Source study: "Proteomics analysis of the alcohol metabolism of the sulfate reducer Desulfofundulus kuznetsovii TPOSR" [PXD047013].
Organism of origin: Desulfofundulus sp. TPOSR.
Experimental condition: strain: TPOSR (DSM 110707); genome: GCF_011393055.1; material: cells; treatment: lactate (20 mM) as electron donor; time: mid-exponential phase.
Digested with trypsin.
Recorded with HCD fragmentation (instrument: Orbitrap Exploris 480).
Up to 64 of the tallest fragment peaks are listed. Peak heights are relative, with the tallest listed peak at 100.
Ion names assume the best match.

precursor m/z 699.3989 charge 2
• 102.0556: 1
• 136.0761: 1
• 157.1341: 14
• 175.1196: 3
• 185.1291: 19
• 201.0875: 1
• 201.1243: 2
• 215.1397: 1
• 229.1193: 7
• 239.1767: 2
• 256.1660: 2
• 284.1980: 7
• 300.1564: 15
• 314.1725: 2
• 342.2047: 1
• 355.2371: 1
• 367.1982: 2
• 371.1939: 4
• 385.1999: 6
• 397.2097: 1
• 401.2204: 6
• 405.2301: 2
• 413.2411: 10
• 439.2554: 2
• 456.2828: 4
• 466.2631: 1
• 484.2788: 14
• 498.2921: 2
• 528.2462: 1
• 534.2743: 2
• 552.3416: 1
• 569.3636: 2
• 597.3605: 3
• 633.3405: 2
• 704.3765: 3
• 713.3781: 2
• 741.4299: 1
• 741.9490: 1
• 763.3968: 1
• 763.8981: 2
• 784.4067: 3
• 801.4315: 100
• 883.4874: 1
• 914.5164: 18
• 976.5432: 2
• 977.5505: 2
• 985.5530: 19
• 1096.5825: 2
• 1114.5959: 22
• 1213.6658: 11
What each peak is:
175.1196  y1
405.2301  y3
534.2743  y4
633.3405  y5
704.3765  y6
801.4315  y7
401.2204  y7++
914.5164  y8
985.5530  y9
1114.5959  y10
1213.6658  y11
185.1291  b2
284.1980  b3
413.2411  b4
484.2788  b5
597.3605  b6
784.4067  y7-NH3
1096.5825  y10-H2O
466.2631  b5-H2O
157.1341  a2
456.2828  a5
569.3636  a6
201.0875  int. EA
201.1243  int. VE-CO
229.1193  int. VE
300.1564  int. VEA
314.1725  int. EAL
342.2047  int. IVE
397.2097  int. PAVE
102.0556  imm(E)
First choice: AIVEALPAVEMVR
ID confidence: 99%
Other possibilities: -
Modified residues: none
Theoretical neutral mass: 1396.7748 Da
Precursor error: +6.0 ppm
Cleavages seen: 10 of 12
Protein: Glutamate-1-semialdehyde 2,1-aminomutase (hemL, A0A1M6L7K0)
Location: 100-112
Measured neutral mass: 1396.783 Da
Residues the ladder does not order: A1-I2, M11-V12